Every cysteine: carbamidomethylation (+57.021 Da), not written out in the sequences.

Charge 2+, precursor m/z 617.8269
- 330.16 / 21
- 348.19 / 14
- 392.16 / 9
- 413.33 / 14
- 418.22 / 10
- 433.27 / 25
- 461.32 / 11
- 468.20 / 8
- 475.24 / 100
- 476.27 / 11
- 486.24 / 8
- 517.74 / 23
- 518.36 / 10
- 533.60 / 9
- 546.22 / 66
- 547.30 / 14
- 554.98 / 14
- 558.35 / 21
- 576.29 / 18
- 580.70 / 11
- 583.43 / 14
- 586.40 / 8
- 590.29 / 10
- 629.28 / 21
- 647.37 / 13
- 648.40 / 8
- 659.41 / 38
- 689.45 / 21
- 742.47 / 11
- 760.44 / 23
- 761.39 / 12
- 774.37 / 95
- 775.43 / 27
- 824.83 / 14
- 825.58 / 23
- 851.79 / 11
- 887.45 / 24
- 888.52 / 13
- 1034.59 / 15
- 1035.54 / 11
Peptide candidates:
1. ISFIDLAGNER - 95%
Chemical formula: C54H87N15O18
Share of listed intensity explained: 75%
Bond coverage: 7 of 10
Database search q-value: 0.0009
Precursor neutral mass: 1233.639 Da
Annotation: y4 = 475.24, y7 = 774.37, y5 = 546.22, y6 = 659.41, y7 13C = 775.43, a4 = 433.27, y8 = 887.45, b7 = 760.44, y9^2 = 517.74, b5-H2O = 558.35, b3-H2O = 330.16, b6 = 689.45, b5 = 576.29, y9 = 1034.59, b3 = 348.19, y5 13C = 547.30, y8 13C = 888.52, b7 13C = 761.39, b4 = 461.32, b7-H2O = 742.47, y9 13C = 1035.54, y4 13C = 476.27, y3 = 418.22

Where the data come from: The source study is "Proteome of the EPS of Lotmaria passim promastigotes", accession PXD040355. The sample was digested using trypsin. Mass spectrometer LTQ Orbitrap Velos, fragmentation CID. Fragment tolerance: 0.5 m/z.